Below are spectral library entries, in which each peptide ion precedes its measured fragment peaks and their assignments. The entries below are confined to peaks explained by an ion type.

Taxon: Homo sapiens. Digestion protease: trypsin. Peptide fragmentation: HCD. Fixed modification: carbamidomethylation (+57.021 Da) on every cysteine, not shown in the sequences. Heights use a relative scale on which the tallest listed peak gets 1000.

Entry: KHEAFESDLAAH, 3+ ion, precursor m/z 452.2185
102.056 Th, 362 (immonium E)
110.072 Th, 1000 (immonium H)
120.081 Th, 802 (immonium F)
156.077 Th, 688 (y1)
227.115 Th, 253 (y2)
249.131 Th, 88 (b2-NH3)
266.162 Th, 101 (b2)
298.151 Th, 208 (y3)
377.194 Th, 82 (b3-H2O)
411.240 Th, 146 (y4)
526.266 Th, 87 (y5)
Estimated confidence: 99%

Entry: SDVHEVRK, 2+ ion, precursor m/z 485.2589
72.082 Th, 560 (immonium V)
84.082 Th, 132 (immonium K-NH3)
110.072 Th, 490 (immonium H)
129.103 Th, 143 (y1-H2O)
147.113 Th, 54 (y1)
175.072 Th, 84 (a2)
203.067 Th, 251 (b2)
209.140 Th, 45 (internal VH-CO)
237.135 Th, 143 (internal VH)
267.110 Th, 49 (internal HE)
303.214 Th, 57 (y2)
325.692 Th, 54 (y5-H2O^2)
326.184 Th, 57 (y5-NH3^2)
334.696 Th, 1000 (y5^2)
366.177 Th, 35 (internal VHE)
375.226 Th, 36 (y6-H2O^2)
384.230 Th, 590 (y6^2)
402.283 Th, 231 (y3)
411.200 Th, 82 (a4)
412.207 Th, 123 (b7^2)
439.194 Th, 95 (b4)
441.745 Th, 86 (y7^2)
476.258 Th, 71 (precursor-H2O^2)
513.317 Th, 40 (y4-H2O)
531.326 Th, 489 (y4)
568.238 Th, 63 (b5)
668.386 Th, 361 (y5)
767.458 Th, 48 (y6)
Estimated confidence: 99%

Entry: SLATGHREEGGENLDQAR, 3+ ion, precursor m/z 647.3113
158.093 Th, 52 (y1-NH3)
173.093 Th, 43 (internal AT)
173.129 Th, 850 (a2)
175.119 Th, 114 (y1)
201.124 Th, 361 (b2)
272.161 Th, 78 (b3)
374.216 Th, 209 (y3)
489.244 Th, 120 (y4)
556.929 Th, 51 (y15^3)
580.608 Th, 103 (y16^3)
602.327 Th, 54 (y5)
641.310 Th, 46 (precursor-H2O^3)
687.323 Th, 61 (y12^2)
716.371 Th, 90 (y6)
755.854 Th, 107 (y13^2)
784.365 Th, 385 (y14^2)
826.378 Th, 61 (y15-NH3^2)
834.890 Th, 480 (y15^2)
861.404 Th, 133 (y16-H2O^2)
870.408 Th, 1000 (y16^2)
959.457 Th, 79 (y9)
Estimated confidence: 99%

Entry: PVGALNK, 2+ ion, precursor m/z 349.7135
70.066 Th, 1000 (immonium P)
72.082 Th, 102 (immonium V)
84.082 Th, 214 (immonium K-NH3)
86.097 Th, 384 (immonium L/I)
129.103 Th, 253 (y1-H2O)
130.087 Th, 82 (y1-NH3)
147.113 Th, 119 (y1)
169.134 Th, 495 (a2)
197.129 Th, 105 (b2)
200.140 Th, 58 (internal LN-CO)
228.135 Th, 77 (internal LN)
242.151 Th, 45 (internal GAL)
244.130 Th, 50 (y2-NH3)
261.156 Th, 128 (y2)
325.188 Th, 57 (b4)
374.243 Th, 37 (y3)
502.300 Th, 160 (y5)
601.369 Th, 71 (y6)
Estimated confidence: 98%